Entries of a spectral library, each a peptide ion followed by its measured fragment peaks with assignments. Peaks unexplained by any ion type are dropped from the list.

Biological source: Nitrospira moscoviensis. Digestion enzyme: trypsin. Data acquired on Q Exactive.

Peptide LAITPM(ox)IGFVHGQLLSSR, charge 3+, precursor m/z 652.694
<peaks>
mz[143.117]=35 (internal IG-28)
mz[157.133]=88 (a2)
mz[158.091]=16 (y1-17)
mz[171.111]=24 (internal IG)
mz[175.118]=62 (y1)
mz[181.097]=21 (internal TP-18)
mz[183.112]=25 (internal LS-18)
mz[185.127]=87 (b2)
mz[197.127]=18 (internal IT-18)
mz[199.107]=19 (internal TP)
mz[201.122]=18 (internal LS)
mz[215.138]=49 (internal IT)
mz[245.094]=70 (internal PM(ox))
mz[262.151]=15 (y2)
mz[298.210]=21 (b3)
mz[358.177]=18 (internal PM(ox)I)
mz[399.261]=23 (b4)
mz[449.247]=46 (y8^2)
mz[575.352]=21 (y5)
mz[600.829]=26 (y11^2)
mz[657.365]=34 (y12^2)
mz[747.911]=69 (b14^2)
mz[760.426]=94 (y7)
mz[779.415]=63 (y14^2)
mz[897.484]=100 (y8)
mz[996.555]=29 (y9)
mz[1126.578]=31 (y10-17)
mz[1143.633]=25 (y10)
mz[1200.643]=61 (y11)
mz[1313.729]=29 (y12)
</peaks>
Assignment confidence: firm

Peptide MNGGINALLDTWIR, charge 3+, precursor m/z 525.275
<peaks>
mz[158.091]=16 (y1-17)
mz[159.090]=36 (imm W)
mz[175.118]=70 (y1)
mz[271.176]=24 (y2-17)
mz[288.201]=19 (y2)
mz[360.132]=17 (b4)
mz[474.283]=25 (y3)
mz[575.328]=93 (y4)
mz[587.253]=17 (b6)
mz[641.267]=26 (b7-17)
mz[658.293]=26 (b7)
mz[690.354]=100 (y5)
mz[803.437]=94 (y6)
</peaks>
Assignment confidence: firm

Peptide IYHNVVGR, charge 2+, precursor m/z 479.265
<peaks>
mz[72.081]=12 (imm V)
mz[86.097]=100 (imm L/I)
mz[110.071]=59 (imm H)
mz[136.075]=32 (imm Y)
mz[175.118]=19 (y1)
mz[249.160]=8 (a2)
mz[341.192]=58 (y6^2)
mz[430.278]=9 (y4)
mz[544.318]=46 (y5)
mz[681.373]=24 (y6)
</peaks>
Assignment confidence: good

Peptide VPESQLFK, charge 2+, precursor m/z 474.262
<peaks>
mz[70.066]=100 (imm P)
mz[72.081]=84 (imm V)
mz[84.045]=7 (imm E-18)
mz[84.081]=16 (imm K-17)
mz[86.097]=46 (imm L/I)
mz[101.071]=6 (imm Q)
mz[102.055]=5 (imm E)
mz[120.080]=16 (imm F)
mz[129.102]=23 (y1-18)
mz[130.086]=15 (y1-17)
mz[147.112]=24 (y1)
mz[169.133]=9 (a2)
mz[197.128]=5 (b2)
mz[294.180]=15 (y2)
mz[327.128]=5 (internal ESQ-18)
mz[329.180]=8 (internal SQL)
mz[345.139]=5 (internal ESQ)
mz[407.263]=6 (y3)
mz[424.727]=49 (y7^2)
mz[442.189]=8 (internal PESQ)
mz[555.274]=8 (internal PESQL)
mz[622.353]=22 (y5)
mz[751.395]=17 (y6)
mz[848.452]=10 (y7)
</peaks>
Assignment confidence: firm